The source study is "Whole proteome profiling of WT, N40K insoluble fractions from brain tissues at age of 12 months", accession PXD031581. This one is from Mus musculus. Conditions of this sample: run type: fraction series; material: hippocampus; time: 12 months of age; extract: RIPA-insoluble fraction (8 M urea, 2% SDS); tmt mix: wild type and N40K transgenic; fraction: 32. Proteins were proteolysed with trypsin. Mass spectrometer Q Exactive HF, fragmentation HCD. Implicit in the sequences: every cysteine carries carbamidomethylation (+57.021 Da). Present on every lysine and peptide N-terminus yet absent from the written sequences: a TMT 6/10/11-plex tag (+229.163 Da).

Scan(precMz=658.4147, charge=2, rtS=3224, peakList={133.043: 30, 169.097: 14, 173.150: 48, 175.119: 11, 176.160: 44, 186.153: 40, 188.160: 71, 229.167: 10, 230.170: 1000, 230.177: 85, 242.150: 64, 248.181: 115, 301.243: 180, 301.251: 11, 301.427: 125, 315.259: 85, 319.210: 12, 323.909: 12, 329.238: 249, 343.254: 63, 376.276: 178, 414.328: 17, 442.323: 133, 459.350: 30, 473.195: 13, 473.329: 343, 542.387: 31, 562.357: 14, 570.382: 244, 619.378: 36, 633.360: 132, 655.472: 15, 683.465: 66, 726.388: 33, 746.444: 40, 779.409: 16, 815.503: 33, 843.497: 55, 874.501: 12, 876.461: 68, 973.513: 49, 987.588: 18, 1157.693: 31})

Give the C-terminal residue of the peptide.
K, that is, lysine.

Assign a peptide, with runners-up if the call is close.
{"VLQICPK": 0.99}

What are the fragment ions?
- 133.043: Imm-C(cam)
- 230.170: tag ion
- 242.150: int LQ
- 301.243: a1
- 329.238: b1
- 376.276: y1
- 414.328: a2
- 442.323: b2
- 473.329: y2
- 542.387: a3
- 570.382: b3
- 633.360: y3
- 655.472: a4
- 683.465: b4
- 746.444: y4
- 815.503: a5
- 843.497: b5
- 874.501: y5
- 987.588: y6

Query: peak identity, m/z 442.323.
The identity of the m/z 442.323 peak is b2: the first 2 residues (VL), charge 1+.